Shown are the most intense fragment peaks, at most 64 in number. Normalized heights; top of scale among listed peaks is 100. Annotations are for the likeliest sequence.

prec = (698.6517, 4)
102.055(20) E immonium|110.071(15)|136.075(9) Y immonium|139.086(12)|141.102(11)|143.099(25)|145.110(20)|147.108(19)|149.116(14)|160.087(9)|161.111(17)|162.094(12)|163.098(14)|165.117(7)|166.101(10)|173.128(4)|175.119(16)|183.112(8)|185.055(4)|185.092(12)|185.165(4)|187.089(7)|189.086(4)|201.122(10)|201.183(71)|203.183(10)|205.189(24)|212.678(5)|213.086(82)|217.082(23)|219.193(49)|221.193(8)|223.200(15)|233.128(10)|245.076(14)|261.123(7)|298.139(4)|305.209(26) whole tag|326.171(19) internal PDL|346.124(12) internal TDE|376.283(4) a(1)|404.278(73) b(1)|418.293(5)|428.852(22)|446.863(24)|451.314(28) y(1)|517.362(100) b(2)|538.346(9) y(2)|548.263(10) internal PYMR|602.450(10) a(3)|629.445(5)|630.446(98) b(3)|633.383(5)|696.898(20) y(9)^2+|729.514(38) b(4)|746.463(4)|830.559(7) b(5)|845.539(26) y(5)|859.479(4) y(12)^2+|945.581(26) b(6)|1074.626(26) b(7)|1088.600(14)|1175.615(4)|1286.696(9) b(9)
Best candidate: [iTRAQ8plex]-VLIVTDEPDLPYMRPPLSK[iTRAQ8plex] [99%]
Share of listed intensity explained: 47%
Bond coverage: 12 of 18
Source protein: Apoptosis-inducing factor 1, mitochondrial (A0A3Q1GW62)
Protein positions: 205-223
Protein's organism: Acanthochromis polyacanthus
Precursor neutral mass: 2790.578 Da
Residues the ladder does not order: P8-D9, P11-R14, P15-L17

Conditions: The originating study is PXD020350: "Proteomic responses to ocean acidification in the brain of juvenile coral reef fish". The specimen is from Acanthochromis polyacanthus. Experimental condition: material: whole brain; time: juvenile, 5 weeks old; extract: protein, tryptic peptides, SCX fractionated; mixed channels: control and elevated CO2 (short-term, long-term, inter-generational) for sensitive and tolerant parental phenotypes. Digestion enzyme: trypsin. Acquired on Q Exactive HF.